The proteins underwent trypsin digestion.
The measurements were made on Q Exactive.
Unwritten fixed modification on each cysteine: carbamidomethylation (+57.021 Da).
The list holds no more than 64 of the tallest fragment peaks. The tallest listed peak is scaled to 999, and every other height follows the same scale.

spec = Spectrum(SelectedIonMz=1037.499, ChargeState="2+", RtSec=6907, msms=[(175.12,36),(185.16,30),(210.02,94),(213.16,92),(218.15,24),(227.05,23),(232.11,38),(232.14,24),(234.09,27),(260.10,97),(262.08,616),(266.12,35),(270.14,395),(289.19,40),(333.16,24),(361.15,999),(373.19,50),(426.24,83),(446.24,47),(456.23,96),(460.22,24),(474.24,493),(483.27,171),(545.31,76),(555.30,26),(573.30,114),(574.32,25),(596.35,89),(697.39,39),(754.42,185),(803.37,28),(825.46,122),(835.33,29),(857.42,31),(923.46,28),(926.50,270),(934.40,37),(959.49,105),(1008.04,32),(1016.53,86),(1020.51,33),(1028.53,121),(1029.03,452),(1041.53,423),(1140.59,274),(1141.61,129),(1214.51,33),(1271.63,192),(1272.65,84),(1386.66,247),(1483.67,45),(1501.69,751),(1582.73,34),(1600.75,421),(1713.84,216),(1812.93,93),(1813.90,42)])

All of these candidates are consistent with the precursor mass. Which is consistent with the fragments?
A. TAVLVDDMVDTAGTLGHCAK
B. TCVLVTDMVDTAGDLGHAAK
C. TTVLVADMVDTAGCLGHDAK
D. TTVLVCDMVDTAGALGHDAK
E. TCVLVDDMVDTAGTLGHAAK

E. How many b and y ions does each candidate match? 1 for A, 14 for B, 1 for C, 1 for D and 24 for E.

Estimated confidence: very high
Marked peaks:
b3: 361.15
y15: 1501.69
b2: 262.08
b4: 474.24
y11: 1041.53
y16: 1600.75
y12: 1140.59
y10: 926.50
y14: 1386.66
y17: 1713.84
y13: 1271.63
y8: 754.42
y5: 483.27
y9: 825.46
b5: 573.30
internal-CV: 260.10
b4-H2O: 456.23
y18: 1812.93
internal-VL: 213.16
y6: 596.35
y4: 426.24
a5: 545.31
internal-CVL: 373.19
a4: 446.24
y15-H2O: 1483.67
y3: 289.19
y7: 697.39
internal-CV-CO: 232.11
b8: 934.40
internal-GHA: 266.12
y16-H2O: 1582.73
y17(2+): 857.42
internal-VL-CO: 185.16
b7: 803.37
a2: 234.09
b5-H2O: 555.30
y2: 218.15
a3: 333.16